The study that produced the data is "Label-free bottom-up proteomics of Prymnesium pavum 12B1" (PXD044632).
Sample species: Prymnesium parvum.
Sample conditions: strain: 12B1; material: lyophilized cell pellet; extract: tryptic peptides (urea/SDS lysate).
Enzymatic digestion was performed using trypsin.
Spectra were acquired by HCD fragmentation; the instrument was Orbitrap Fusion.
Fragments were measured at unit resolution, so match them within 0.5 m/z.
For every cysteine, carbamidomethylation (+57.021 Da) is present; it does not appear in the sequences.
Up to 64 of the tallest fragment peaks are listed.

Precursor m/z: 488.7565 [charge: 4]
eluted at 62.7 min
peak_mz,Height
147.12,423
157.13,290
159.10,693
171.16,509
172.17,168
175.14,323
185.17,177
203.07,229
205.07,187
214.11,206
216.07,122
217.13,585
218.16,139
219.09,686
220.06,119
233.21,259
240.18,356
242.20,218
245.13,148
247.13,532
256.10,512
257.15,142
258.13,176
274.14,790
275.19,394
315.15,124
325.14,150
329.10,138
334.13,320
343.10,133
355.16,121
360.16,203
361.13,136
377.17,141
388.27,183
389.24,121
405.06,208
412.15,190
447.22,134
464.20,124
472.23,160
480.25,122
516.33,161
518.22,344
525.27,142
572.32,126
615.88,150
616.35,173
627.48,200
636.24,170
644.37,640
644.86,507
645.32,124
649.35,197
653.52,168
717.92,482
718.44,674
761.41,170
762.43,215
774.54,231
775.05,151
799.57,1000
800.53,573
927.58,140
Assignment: ASDMLFGSSEKPSVQLKK
Assignment confidence: near certain, 99%
Bond coverage: 13 of 17
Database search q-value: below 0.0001
Source protein: Uncharacterized protein (AB1Y20_018840, A0AB34JQK4)
Neutral mass: 1950.997 Da
Residues the ladder does not order: A1-S2, S9-E10, P12-V14
Marked peaks:
799.57  y7
274.14  b3
159.10  b2
644.37  y12 2+
800.53  y7 isotope
256.10  b3-H2O
717.92  y13 2+
147.12  y1
275.19  y2
518.22  b5
405.06  b4
388.27  y3
616.35  y11 2+
516.33  y4
377.17  a4
927.58  y8
572.32  y10 2+